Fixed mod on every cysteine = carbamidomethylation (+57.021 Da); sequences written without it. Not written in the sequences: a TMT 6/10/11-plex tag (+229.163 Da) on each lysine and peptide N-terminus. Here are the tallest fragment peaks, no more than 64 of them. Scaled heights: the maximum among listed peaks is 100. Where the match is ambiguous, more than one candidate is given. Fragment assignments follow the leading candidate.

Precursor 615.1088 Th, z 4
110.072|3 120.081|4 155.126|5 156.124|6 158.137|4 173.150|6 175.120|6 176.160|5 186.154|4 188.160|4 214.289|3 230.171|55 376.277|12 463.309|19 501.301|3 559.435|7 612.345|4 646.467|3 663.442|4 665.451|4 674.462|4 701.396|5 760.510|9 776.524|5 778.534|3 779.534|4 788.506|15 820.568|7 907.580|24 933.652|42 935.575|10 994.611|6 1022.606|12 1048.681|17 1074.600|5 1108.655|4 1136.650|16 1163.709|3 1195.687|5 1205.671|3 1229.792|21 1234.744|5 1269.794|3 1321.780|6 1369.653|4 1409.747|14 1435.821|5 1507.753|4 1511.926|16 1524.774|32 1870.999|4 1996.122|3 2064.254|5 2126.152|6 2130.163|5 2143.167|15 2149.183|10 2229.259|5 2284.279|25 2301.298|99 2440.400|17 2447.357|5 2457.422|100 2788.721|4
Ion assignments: 376.277: y1+ +K; 463.309: y2+ +S; 820.568: y3+ +K; 933.652: y4+ +I; 1048.681: y5+ +D; 1163.709: y6+ +D; 1234.744: y7+ +A; 1321.780: y8+ +S; 1435.821: y9+ +N; 1870.999: y13+; 674.462: b2+ +KS; 788.506: b3+ +N; 935.575: b4+ +F; 1022.606: b5+ +S; 1136.650: b6+ +N; 612.345: b7++ +S; 1409.747: b9+ +AD; 1524.774: b10+ +D; 1205.671: b7-H2O+; 1507.753: b10-NH3+; 559.435: a1+; 646.467: a2+; 760.510: a3+; 907.580: a4+; 994.611: a5+; 1108.655: a6+; 2457.422: prec+; 120.081: Imm-F; 230.171: cleaved tag
Peptide: KSNFSNSADDIKSK
Chance of being right: 0.99
Close rivals: nothing close
Intensity explained: 58%; Protein match: Chromobox protein homolog 5 (CBX5, P45973); Protein positions: 91-104; Protein's organism: Homo sapiens; Observed mass: 2456.406 Da; Stretches of unproven order: none

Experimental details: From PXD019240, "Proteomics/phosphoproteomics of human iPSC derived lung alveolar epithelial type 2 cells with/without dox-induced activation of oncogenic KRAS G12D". Sample from Homo sapiens. Experimental condition: strain: iPSC line with NKX2-1 GFP and SFTPC tdTomato reporters; material: iPSC-derived alveolar epithelial type 2 cells; genotype: doxycycline-inducible KRAS G12D in AAVS1; extract: whole proteome; tmt mix: doxycycline vs vehicle. Digestion of the proteins employed trypsin. Recorded on Q Exactive HF-X. Fragment peaks have been charge-reduced to 1+ wherever their charge could be determined.